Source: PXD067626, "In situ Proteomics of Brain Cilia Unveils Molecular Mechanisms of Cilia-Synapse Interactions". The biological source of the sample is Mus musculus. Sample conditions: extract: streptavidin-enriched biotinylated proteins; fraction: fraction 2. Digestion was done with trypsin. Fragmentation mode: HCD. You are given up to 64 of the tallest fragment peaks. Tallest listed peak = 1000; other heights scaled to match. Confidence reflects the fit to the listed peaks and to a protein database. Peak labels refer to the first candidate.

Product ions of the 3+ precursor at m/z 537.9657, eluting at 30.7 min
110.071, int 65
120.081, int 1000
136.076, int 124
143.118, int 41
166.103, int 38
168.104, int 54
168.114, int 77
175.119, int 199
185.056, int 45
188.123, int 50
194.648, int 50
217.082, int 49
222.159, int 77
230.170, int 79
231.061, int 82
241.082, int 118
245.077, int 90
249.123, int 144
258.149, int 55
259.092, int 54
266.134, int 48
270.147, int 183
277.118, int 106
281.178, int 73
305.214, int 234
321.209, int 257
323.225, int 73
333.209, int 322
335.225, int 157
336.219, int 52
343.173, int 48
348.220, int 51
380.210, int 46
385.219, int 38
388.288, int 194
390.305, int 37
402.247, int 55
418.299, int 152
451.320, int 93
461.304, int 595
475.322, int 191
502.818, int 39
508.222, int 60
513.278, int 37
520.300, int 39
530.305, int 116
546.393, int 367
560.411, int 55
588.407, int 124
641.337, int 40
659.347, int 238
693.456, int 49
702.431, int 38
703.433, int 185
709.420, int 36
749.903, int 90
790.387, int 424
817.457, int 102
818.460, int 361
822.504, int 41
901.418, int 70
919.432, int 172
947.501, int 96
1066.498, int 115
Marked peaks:
* 175.119 = y_1
* 402.247 = y_3
* 530.305 = y_4
* 659.347 = y_5
* 790.387 = y_6
* 919.432 = y_7
* 1066.498 = y_8
* 749.903 = y_9 2+
* 546.393 = b_2
* 693.456 = b_3
* 822.504 = b_4
* 385.219 = y_3-NH3
* 513.278 = y_4-NH3
* 641.337 = y_5-H2O
* 901.418 = y_7-H2O
* 709.420 = K(tmtpro)FE internal
* 120.081 = imm F
* 305.214 = cleaved tag
Best hit: IK(tmtpro)FEMEQNLR 99%
PTMs: a TMTpro tag on K2
Formula: C65[13C]7H119N17[15N]2O20S
Calculated mass: 1610.8775 Da
Error: -1.4 ppm
Cleavages seen: 8 of 9
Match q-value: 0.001
From protein: Keratin, type I cytoskeletal 9 (KRT9, P35527)
Species: Homo sapiens
Measured neutral mass: 1610.875 Da
Stretches of unproven order: N8-L9